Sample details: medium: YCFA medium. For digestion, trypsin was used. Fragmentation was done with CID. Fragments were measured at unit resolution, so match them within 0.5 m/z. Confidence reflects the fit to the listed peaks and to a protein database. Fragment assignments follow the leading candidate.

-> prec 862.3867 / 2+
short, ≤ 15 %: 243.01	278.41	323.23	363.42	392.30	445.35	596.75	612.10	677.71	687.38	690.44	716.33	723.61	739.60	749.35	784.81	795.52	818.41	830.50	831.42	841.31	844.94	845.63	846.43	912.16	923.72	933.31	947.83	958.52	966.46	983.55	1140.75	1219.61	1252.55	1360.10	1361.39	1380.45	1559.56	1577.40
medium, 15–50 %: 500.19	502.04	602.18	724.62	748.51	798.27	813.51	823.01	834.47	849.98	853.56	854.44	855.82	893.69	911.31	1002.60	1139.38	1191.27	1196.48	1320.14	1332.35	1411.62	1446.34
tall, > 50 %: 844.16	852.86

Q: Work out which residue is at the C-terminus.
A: K, lysine.

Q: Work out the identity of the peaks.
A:
- 392.30: y_3
- 500.19: a_4
- 853.56: precursor-H2O^2
- 911.31: y_7
- 912.16: y_7 isotope
- 1139.38: y_9
- 1196.48: y_10
- 1332.35: b_11
- 1446.34: y_12
- 1559.56: b_13-H2O
- 1577.40: b_13

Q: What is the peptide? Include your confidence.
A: NYSYGDLYNEINMK [99%]

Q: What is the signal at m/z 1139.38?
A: m/z 1139.38 represents y_9, namely the last 9 residues (DLYNEINMK), charge 1+.

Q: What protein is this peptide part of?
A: Peptidase M16C associated domain-containing protein (SAMN02745229_02313, A0A1M5ZJ45, Butyrivibrio fibrisolvens), residues 589 to 602.

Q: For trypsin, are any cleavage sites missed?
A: Missed cleavages: none.

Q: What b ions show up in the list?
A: b11 and b13.